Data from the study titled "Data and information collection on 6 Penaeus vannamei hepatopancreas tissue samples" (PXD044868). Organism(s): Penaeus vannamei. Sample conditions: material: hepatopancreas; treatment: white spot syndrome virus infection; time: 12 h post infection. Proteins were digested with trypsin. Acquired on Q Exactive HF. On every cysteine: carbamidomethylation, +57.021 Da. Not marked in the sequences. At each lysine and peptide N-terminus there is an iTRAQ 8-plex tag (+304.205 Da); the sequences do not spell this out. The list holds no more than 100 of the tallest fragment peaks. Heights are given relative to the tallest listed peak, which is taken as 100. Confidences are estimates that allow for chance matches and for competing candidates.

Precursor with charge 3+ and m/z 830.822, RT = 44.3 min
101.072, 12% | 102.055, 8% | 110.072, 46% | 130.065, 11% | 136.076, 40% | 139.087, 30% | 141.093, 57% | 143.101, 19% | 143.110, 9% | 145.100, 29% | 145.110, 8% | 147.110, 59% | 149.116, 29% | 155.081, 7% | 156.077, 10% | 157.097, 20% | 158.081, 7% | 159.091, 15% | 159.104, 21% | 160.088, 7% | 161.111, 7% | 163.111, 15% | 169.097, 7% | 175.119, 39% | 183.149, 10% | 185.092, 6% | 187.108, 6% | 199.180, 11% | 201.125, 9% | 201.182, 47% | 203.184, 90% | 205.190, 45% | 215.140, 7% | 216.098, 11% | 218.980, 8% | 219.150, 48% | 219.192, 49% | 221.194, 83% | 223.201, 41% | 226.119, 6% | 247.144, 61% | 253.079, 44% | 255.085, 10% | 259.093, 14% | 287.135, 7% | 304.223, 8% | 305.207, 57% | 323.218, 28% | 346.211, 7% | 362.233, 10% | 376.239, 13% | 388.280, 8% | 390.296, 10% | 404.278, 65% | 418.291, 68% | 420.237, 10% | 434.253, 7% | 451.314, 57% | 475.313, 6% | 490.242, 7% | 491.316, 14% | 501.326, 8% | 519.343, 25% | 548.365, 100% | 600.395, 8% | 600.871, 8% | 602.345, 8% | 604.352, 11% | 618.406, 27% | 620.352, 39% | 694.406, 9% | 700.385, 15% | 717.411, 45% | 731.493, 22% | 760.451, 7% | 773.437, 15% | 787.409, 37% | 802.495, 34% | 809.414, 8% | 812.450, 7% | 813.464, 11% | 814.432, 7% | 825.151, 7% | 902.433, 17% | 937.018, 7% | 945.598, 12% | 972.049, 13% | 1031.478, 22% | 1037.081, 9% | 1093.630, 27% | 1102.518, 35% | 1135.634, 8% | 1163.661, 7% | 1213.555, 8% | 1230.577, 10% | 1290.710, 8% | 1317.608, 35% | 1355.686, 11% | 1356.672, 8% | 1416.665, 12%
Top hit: LTVLVDSEEYGKPK, 99%
PTMs: only the fixed ones | Matched intensity: 20% | Protein: Protein containing Polysaccharide lyase family 8, central (C7M84_023749, A0A3R7QLT7) | Observed mass: 2489.444 Da | Residues whose order the peaks leave open: V5-D6, S7-E9, Y10-K12
Annotation: 102.055 immonium E, 136.076 immonium Y, 390.296 a1, 418.291 b1, 451.314 y1, 501.326 b2-H2O, 519.343 b2, 548.365 y2, 600.395 b3-H2O, 600.871 y5++, 618.406 b3, 731.493 b4, 773.437 y8++, 825.151 precursor-NH3+++, 937.018 y11++, 945.598 b6, 972.049 b12++, 1037.081 y13++, 1290.710 b9